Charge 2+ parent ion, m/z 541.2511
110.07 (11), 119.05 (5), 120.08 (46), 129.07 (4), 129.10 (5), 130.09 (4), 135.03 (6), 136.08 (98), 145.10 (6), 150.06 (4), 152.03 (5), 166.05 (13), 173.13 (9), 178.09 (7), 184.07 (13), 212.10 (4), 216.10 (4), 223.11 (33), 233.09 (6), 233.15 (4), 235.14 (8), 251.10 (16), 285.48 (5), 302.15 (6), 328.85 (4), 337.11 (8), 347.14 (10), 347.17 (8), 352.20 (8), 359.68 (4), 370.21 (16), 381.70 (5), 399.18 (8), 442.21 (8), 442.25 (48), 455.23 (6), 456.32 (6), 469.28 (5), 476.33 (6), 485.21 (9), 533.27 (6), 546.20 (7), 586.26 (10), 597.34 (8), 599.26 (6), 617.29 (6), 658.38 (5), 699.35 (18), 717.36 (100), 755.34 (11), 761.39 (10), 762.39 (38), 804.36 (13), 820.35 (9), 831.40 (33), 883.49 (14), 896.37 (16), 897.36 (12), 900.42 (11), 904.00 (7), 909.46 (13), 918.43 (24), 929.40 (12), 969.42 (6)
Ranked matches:
- YSNPSYHTL: very high
Modifications: none
Molecular formula: C49H68N12O16
Calculated mass: 1080.4876 Da
Precursor mass error: +0.0 ppm
Intensity explained: 48%
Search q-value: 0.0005
Protein: Platelet endothelial aggregation receptor 1 (PEAR1, Q5VY43)
Residues: 817-825
Organism: Homo sapiens
Residues whose order the peaks leave open: P4-S5, T8-L9
Interpreted peaks:
717.36: y6
136.08: imm. Y
831.40: y7
223.11: a2
918.43: y8
699.35: y6-H2O
251.10: b2
370.21: y3
900.42: y8-H2O
110.07: imm. H
586.26: internal PSYHT
347.14: b3-H2O
485.21: internal PSYH
352.20: y3-H2O
233.09: b2-H2O
533.27: y4
212.10: internal NP
233.15: y2

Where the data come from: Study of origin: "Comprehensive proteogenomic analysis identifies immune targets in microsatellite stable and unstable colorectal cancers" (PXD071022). This one is from Homo sapiens. Sample details: material: primary tumor tissue (colon); clinical group: gastrointestinal stromal tumor; extract: HLA class I peptides (W6/32 immunoprecipitation). The analysis was done without digesting the sample with a protease. The experiment used Orbitrap Ascend as its mass spectrometer.